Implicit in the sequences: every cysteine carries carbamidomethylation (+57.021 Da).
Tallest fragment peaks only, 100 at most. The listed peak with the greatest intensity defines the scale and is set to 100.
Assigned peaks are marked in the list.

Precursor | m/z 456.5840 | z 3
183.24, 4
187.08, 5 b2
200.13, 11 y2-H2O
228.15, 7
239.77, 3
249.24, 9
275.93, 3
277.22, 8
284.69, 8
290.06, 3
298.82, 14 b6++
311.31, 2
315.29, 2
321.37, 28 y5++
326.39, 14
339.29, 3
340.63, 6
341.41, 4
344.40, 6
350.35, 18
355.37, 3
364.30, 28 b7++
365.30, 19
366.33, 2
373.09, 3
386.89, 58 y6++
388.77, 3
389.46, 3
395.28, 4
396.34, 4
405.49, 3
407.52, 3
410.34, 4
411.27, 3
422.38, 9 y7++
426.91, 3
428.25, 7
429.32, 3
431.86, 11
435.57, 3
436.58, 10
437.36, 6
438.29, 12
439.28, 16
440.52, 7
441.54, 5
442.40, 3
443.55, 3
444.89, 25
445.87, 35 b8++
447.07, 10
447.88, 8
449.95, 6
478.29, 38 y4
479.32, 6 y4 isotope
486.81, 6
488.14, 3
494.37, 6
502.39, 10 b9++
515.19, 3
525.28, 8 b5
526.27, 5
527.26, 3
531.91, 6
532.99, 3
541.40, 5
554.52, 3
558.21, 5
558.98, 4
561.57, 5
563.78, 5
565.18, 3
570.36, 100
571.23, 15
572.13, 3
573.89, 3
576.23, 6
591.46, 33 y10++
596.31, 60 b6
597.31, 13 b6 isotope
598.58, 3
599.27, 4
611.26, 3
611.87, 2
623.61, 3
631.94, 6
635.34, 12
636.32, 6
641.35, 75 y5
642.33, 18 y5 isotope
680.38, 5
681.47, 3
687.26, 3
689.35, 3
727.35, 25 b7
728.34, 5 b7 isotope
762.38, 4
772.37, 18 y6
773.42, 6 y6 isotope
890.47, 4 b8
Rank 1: GEKPLAMYIFAK
Confidence: 0.99
Modified residues: none
Calculated monoisotopic mass: 1366.7319 Da
Precursor error: -1.3 ppm
Matched intensity: 48%
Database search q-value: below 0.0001
Observed mass: 1366.730 Da
Order not shown by the fragments: G1-E2, K3-L5, F10-K12

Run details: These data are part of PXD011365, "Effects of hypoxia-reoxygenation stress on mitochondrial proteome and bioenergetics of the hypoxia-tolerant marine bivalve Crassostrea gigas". Species sampled: Magallana gigas. Recorded for this sample: material: gill mitochondria; extract: phosphoprotein-enriched mitochondrial proteins. Peptides were generated by digestion with trypsin. MS2 resolution: low (0.5 m/z tolerance).